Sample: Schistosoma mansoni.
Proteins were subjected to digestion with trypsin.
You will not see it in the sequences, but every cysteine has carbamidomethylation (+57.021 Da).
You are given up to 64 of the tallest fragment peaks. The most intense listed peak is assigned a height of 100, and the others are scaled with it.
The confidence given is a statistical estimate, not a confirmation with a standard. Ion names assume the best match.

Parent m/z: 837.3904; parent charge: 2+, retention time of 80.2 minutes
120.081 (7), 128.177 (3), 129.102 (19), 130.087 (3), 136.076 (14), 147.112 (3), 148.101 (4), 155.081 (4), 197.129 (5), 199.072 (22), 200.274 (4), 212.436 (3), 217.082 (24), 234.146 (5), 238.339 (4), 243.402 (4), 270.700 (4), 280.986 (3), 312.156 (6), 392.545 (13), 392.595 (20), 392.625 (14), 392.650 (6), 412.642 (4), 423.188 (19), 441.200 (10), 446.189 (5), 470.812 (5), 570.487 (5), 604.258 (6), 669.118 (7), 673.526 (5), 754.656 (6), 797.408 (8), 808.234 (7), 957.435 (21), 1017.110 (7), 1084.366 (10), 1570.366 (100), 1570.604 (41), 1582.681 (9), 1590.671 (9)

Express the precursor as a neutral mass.
The value is 1672.766 Da, the product of (m/z − 1.00728) and 2.

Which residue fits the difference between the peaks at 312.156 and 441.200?
The distance between the peaks is 129.044, which fits the residue mass of glutamate (E), 129.043.

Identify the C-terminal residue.
Lysine (K)

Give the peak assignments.
y1 (147.112), y2 (234.146), y7 (797.408), y8 (957.435), b3 (312.156), b4 (441.200), b5 (604.258), y1-H2O (129.102), y1-NH3 (130.087), b4-H2O (423.188), a2 (197.129), immonium F (120.081), immonium Y (136.076)

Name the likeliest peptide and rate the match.
#1 (pyro)-QISEYICSTFLDSK (99%)

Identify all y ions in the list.
y1, y2, y7 and y8.

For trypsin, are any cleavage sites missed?
No, none.

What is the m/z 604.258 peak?
Identity of m/z 604.258: b5 - the first 5 residues (QISEY), charge 1+.